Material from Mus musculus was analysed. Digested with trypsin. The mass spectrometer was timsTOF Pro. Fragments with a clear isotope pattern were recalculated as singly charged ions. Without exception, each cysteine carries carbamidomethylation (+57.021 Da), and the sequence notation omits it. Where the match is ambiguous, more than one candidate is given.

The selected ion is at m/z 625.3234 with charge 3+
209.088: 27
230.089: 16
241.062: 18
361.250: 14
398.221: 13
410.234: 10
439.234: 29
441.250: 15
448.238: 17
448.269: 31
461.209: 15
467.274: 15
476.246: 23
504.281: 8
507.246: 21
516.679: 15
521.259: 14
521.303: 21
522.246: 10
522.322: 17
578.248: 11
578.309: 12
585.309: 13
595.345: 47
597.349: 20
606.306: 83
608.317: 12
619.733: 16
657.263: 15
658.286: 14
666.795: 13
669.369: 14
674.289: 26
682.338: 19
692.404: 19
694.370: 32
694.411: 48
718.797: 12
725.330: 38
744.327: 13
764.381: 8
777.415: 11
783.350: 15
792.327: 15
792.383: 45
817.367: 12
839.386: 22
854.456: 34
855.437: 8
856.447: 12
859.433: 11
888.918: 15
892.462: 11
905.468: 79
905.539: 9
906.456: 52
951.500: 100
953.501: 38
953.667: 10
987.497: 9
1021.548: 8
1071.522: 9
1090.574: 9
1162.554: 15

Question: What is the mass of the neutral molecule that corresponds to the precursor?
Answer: Mass (neutral) 1872.948 Da, computed as (m/z − 1.00728) × 3.

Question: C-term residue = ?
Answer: Lysine, symbol K.

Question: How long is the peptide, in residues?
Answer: Peptide length = 15 residues.

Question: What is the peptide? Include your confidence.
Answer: EPFLHWLPCVFSTIK, almost certain, 99%

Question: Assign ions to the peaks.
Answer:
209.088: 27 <b2-H2O+>
230.089: 16 <unassigned>
241.062: 18 <unassigned>
361.250: 14 <y3+>
398.221: 13 <FLH internal>
410.234: 10 <unassigned>
439.234: 29 <unassigned>
441.250: 15 <unassigned>
448.238: 17 <unassigned>
448.269: 31 <y4+>
461.209: 15 <unassigned>
467.274: 15 <unassigned>
476.246: 23 <y8++>
504.281: 8 <unassigned>
507.246: 21 <unassigned>
516.679: 15 <unassigned>
521.259: 14 <unassigned>
521.303: 21 <unassigned>
522.246: 10 <unassigned>
522.322: 17 <unassigned>
578.248: 11 <unassigned>
578.309: 12 <y5-NH3+>
585.309: 13 <unassigned>
595.345: 47 <y5+>
597.349: 20 <unassigned>
606.306: 83 <b5-H2O+>
608.317: 12 <unassigned>
619.733: 16 <unassigned>
657.263: 15 <unassigned>
658.286: 14 <unassigned>
666.795: 13 <unassigned>
669.369: 14 <unassigned>
674.289: 26 <unassigned>
682.338: 19 <unassigned>
692.404: 19 <unassigned>
694.370: 32 <y11++>
694.411: 48 <y6+>
718.797: 12 <unassigned>
725.330: 38 <unassigned>
744.327: 13 <unassigned>
764.381: 8 <unassigned>
777.415: 11 <unassigned>
783.350: 15 <unassigned>
792.327: 15 <unassigned>
792.383: 45 <b6-H2O+>
817.367: 12 <unassigned>
839.386: 22 <unassigned>
854.456: 34 <y7+>
855.437: 8 <b14-H2O++>
856.447: 12 <unassigned>
859.433: 11 <unassigned>
888.918: 15 <unassigned>
892.462: 11 <unassigned>
905.468: 79 <b7-H2O+>
905.539: 9 <unassigned>
906.456: 52 <unassigned>
951.500: 100 <y8+>
953.501: 38 <unassigned>
953.667: 10 <unassigned>
987.497: 9 <unassigned>
1021.548: 8 <unassigned>
1071.522: 9 <unassigned>
1090.574: 9 <unassigned>
1162.554: 15 <b9-H2O+>

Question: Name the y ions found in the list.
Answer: y3, y4, y5, y6, y7, y8 and y11.

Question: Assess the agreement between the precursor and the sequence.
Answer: Calculated m/z 625.3272 implies an error of -6.0 ppm.

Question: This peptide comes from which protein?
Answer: Cation channel sperm-associated auxiliary subunit beta (Catsperb, A2RTF1), residues 335 to 349.